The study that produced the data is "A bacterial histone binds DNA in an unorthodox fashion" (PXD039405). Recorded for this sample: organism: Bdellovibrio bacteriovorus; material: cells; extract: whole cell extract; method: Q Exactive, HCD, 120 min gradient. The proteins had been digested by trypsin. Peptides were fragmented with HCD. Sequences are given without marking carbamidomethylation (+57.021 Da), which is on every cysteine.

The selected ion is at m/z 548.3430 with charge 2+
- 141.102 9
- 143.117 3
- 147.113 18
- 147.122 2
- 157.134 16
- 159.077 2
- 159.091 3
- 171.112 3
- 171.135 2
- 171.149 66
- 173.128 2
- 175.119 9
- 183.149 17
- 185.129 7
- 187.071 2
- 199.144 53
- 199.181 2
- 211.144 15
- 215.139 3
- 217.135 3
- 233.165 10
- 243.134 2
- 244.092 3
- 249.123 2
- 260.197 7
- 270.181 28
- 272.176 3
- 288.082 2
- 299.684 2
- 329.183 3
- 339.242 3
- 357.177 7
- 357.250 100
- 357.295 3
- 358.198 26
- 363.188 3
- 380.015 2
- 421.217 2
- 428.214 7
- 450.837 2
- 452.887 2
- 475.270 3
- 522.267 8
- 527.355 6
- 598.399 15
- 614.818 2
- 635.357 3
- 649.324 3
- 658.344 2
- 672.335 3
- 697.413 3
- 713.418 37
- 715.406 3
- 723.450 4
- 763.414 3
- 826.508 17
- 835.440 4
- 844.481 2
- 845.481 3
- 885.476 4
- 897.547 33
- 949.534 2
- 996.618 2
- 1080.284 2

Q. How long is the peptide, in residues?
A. Its length is 11 residues.

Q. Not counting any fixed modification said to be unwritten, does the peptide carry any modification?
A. Yes (deamidation on N5).

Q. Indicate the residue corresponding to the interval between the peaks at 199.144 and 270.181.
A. Peak-to-peak difference 71.037; matches alanine (A), residue mass 71.037.

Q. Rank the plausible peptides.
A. VVALN[+0.9840]AGIPLK [high, 99%]

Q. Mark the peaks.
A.
internal-VA-CO	143.12
y1	147.11
internal-AL-CO	157.13
internal-N[+0.9840]A-CO	159.08
internal-VA	171.11
a2	171.15
internal-IP-CO	183.15
internal-AL	185.13
internal-N[+0.9840]A	187.07
b2	199.14
internal-IP	211.14
internal-N[+0.9840]AG	244.09
y2	260.20
b3	270.18
y3-H2O	339.24
internal-LN[+0.9840]AG	357.18
y3	357.25
y5	527.36
y6	598.40
y7	713.42
y8	826.51
y9	897.55
y10	996.62

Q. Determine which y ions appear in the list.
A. y1, y2, y3, y5, y6, y7, y8, y9 and y10.

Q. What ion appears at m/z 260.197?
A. Identity of m/z 260.197: y2 - the last 2 residues (LK), charge 1+.

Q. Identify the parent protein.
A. Acetyl-CoA acyltransferase (AZI86_14790, A0A150WJY1, Bdellovibrio bacteriovorus), residues 71 to 81; number of other genes with the same peptide: 1.